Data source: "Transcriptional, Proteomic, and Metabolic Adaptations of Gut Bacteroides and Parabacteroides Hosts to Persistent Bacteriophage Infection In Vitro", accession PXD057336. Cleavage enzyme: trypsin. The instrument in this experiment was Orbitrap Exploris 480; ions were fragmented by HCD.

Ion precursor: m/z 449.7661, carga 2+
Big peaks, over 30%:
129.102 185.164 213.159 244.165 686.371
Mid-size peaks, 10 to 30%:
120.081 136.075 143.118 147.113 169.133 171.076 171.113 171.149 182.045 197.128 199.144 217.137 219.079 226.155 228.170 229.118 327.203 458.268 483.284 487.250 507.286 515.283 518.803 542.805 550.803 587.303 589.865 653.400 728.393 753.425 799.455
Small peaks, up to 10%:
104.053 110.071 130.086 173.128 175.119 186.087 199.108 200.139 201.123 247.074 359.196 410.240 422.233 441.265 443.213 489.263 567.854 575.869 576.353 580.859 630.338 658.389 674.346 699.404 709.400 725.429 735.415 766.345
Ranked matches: {"VLVEVDPK": 0.99}
Modified residues: none | Molecular formula: C41H71N9O13 | Precursor mass error: +0.6 ppm | Explained intensity: 40% | Backbone bonds with an ion: 7 of 7 | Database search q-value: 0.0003 | Order not fixed by the main ion series: none
Peak identities: 129.102 = y1-H2O, 130.086 = y1-NH3, 147.113 = y1, 185.164 = a2, 213.159 = b2, 226.155 = y2-H2O, 244.165 = y2, 359.196 = y3, 441.265 = b4, 443.213 = int VEVD, 587.303 = y5, 686.371 = y6, 799.455 = y7